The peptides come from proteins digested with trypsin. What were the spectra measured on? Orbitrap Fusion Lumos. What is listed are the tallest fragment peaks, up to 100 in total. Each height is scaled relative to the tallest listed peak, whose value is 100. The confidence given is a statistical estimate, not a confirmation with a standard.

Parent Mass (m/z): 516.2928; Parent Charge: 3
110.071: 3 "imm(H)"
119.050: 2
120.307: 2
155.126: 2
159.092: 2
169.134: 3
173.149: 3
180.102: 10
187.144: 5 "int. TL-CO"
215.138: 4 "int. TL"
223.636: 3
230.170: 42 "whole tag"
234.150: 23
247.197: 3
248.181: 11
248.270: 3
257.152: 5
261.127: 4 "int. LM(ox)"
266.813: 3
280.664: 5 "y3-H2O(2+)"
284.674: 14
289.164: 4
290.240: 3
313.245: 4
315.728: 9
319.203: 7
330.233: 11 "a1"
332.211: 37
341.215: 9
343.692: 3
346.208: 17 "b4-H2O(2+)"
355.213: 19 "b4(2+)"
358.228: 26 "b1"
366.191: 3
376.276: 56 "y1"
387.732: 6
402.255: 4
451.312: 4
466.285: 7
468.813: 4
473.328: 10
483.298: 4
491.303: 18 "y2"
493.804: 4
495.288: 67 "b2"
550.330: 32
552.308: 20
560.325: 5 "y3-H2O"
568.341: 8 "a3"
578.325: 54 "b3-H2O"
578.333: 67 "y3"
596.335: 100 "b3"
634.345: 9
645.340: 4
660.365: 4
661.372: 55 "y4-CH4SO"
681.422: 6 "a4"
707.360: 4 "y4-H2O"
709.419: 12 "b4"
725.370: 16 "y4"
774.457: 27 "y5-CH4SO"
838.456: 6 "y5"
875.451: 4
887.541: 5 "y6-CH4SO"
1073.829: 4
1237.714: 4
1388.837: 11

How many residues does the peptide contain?
A total of 9 residues.

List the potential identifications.
1. (tmt)-QHTLLM(ox)SDK(tmt) (99%)

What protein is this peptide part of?
Actin cross-linking family 7 (MACF1, A0A8C0TGK1), residues 482 to 490.